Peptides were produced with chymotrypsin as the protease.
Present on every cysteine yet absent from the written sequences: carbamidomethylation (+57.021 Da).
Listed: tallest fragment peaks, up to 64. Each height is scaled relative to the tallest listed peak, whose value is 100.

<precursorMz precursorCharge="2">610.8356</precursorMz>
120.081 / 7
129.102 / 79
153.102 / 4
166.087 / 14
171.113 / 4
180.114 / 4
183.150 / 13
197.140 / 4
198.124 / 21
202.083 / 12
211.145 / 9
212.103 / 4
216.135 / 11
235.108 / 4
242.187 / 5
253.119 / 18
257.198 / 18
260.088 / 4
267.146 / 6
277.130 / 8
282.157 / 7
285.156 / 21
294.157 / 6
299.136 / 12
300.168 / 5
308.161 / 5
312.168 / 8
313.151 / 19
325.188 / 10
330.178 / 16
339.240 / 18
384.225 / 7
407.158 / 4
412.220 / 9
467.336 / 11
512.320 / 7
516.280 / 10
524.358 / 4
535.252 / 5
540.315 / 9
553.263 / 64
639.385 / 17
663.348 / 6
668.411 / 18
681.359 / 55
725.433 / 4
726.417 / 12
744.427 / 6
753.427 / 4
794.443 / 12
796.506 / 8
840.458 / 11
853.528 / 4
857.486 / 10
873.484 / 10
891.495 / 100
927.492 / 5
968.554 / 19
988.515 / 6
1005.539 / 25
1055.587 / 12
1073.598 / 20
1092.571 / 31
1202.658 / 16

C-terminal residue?
That is phenylalanine (F).

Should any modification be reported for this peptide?
No, none to report.

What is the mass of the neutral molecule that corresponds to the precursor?
1219.657 Da, which is the difference m/z − 1.00728 multiplied by 2.

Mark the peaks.
166.087 [y1]; 253.119 [y2]; 553.263 [y5]; 681.359 [y6]; 794.443 [y7]; 891.495 [y8]; 1005.539 [y9]; 1092.571 [y10]; 216.135 [b2]; 330.178 [b3]; 540.315 [b5]; 668.411 [b6]; 796.506 [b7]; 853.528 [b8]; 968.554 [b9]; 1055.587 [b10]; 235.108 [y2-H2O]; 407.158 [y4-H2O]; 535.252 [y5-H2O]; 663.348 [y6-H2O]; 873.484 [y8-H2O]; 988.515 [y9-NH3]; 198.124 [b2-H2O]; 312.168 [b3-H2O]; 313.151 [b3-NH3]; 512.320 [a5]; 183.150 [internal PI-CO]; 202.083 [internal SN]; 211.145 [internal PI]; 212.103 [internal NP]; 242.187 [internal IK]; 257.198 [internal KK]; 260.088 [internal GDS]; 299.136 [internal SNP]; 325.188 [internal NPI]; 339.240 [internal PIK]; 412.220 [internal SNPI]; 467.336 [internal PIKK]; 524.358 [internal PIKKG]; 639.385 [internal PIKKGD]; 120.081 [F immonium]

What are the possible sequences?
KSNPIKKGDSF
Conf.: 0.99

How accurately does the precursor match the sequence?
The m/z should be 610.8353 in theory, so the error is +0.5 ppm.

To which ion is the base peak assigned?
The peak at m/z 891.495 comes from y8, that is, the last 8 residues (PIKKGDSF), charge 1+.

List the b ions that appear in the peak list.
b2, b3, b5, b6, b7, b8, b9 and b10.